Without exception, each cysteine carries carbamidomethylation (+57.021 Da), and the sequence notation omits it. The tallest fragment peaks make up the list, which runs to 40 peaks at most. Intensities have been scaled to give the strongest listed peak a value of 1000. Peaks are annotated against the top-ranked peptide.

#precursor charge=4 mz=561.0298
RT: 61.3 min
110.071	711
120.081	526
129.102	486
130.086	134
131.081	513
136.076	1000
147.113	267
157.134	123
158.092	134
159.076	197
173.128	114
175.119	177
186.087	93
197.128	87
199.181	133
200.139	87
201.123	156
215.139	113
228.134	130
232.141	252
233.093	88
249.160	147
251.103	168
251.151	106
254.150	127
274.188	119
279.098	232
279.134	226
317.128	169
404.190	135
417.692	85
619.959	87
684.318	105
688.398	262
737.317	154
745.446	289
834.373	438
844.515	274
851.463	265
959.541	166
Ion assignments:
m/z 175.12: y1 +R
m/z 232.14: y2 +G
m/z 404.19: y4 +GN[Deamidated]
m/z 737.32: y7 +FAD
m/z 834.37: y8 +P
m/z 417.69: y8²⁺
m/z 159.08: b2 +SA
m/z 158.09: y1-NH3
m/z 251.10: y5-H2O²⁺
m/z 254.15: b3-H2O
m/z 131.08: a2
m/z 197.13: internal TI-H2O
m/z 215.14: internal TI
m/z 251.15: internal LH
m/z 110.07: imm H
m/z 120.08: imm F
m/z 136.08: imm Y
First choice: SAILHYEIETIHPFADGN[Deamidated]GR [85%]
PTMs: deamidation on N18
Explained intensity: 54%
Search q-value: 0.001
Order not shown by the fragments: S1-A2, I3-H12, F14-D16, G17-N18

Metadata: Digested with trypsin. Acquired on Orbitrap Exploris 480 with HCD.